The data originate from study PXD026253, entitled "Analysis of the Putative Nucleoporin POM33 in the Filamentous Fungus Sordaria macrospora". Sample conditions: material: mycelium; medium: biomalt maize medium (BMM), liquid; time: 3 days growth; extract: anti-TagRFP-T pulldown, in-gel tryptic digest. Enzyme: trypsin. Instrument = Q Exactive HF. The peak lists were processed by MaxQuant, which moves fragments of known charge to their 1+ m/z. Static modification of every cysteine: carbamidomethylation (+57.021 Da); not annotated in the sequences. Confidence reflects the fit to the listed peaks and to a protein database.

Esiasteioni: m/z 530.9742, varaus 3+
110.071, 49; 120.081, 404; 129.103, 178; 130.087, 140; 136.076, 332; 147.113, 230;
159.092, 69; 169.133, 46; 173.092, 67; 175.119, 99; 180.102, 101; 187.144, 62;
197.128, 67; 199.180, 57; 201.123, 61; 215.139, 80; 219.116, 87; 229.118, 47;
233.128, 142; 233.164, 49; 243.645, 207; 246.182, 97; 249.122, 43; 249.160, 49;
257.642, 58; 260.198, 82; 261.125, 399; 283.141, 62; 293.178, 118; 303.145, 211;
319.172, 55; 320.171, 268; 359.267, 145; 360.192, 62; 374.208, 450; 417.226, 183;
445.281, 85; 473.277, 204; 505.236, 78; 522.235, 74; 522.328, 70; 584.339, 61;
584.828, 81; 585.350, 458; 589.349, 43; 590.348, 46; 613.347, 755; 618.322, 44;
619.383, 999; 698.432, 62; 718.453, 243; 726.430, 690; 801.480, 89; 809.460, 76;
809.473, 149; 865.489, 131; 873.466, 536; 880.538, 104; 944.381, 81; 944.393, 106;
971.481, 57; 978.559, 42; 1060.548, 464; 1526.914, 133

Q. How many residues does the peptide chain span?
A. 13 residues.

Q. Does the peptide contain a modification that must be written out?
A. Yes. To be listed: oxidation on M7.

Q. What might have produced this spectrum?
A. YRPPVLM(ox)VPYLVK
Confidence in the match: confident, 99%
Alternatives: none in contention

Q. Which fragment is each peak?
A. 129.10 = y1-H2O, 130.09 = y1-NH3, 136.08 = imm Y, 147.11 = y1, 169.13 = PV-CO internal, 197.13 = PV internal, 246.18 = y2, 257.64 = b4^2, 261.13 = LM(ox) internal, 303.15 = b2-NH3, 320.17 = b2, 359.27 = y3, 360.19 = VLM(ox) internal, 374.21 = PYL internal, 417.23 = b3, 473.28 = VPYL internal, 522.33 = y4, 585.35 = a5, 613.35 = b5, 619.38 = y5, 698.43 = a6, 718.45 = y6, 726.43 = b6, 809.47 = b7-CH4SO, 865.49 = y7, 873.47 = b7, 978.56 = y8

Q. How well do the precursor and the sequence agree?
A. Expected m/z 530.9741; deviation +0.3 ppm.